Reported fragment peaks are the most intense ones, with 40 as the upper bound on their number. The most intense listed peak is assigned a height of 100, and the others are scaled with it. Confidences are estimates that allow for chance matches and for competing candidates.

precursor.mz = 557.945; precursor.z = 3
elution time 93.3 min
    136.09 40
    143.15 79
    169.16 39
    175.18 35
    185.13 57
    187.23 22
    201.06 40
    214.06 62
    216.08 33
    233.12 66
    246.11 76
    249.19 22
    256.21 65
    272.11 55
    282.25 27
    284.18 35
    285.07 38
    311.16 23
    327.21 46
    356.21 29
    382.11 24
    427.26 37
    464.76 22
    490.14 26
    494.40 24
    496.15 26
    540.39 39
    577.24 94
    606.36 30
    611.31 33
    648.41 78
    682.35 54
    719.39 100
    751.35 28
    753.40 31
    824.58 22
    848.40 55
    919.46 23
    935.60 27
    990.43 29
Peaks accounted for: y(7) 719.39, y(5) 577.24, b(2) 143.15, y(6) 648.41, y(2) 246.11, b(3) 256.21, y(8) 848.40, b(9) 682.35, b(4) 327.21, b(7) 540.39, y(1) 175.18, b(8) 611.31, b(10) 753.40, y(10) 990.43, b(12)-H2O 935.60, y(10)^2+ 496.15, y(4) 490.14, y(9) 919.46, b(11) 824.58
Peptide: AALAAAAAAAAEAASEDAR
Estimated confidence: very high, 99%
Alternatives: none found
Mods: none
Chemical formula: C68H114N22O27
Theoretical neutral mass: 1670.8224 Da
Explained intensity: 55%
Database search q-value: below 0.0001
Protein: DAAF9 N-terminal domain-containing protein (AB1Y20_012631, A0AB34IJ00)
Neutral mass: 1670.813 Da
Stretches of unproven order: E16-D17

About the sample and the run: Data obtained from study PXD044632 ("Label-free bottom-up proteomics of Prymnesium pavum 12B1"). Sample species: Prymnesium parvum. Experimental condition: strain: 12B1; material: lyophilized cell pellet; extract: tryptic peptides (urea/SDS lysate). The digesting enzyme was trypsin. Acquisition: HCD on Orbitrap Fusion. Fragment tolerance: 0.5 m/z.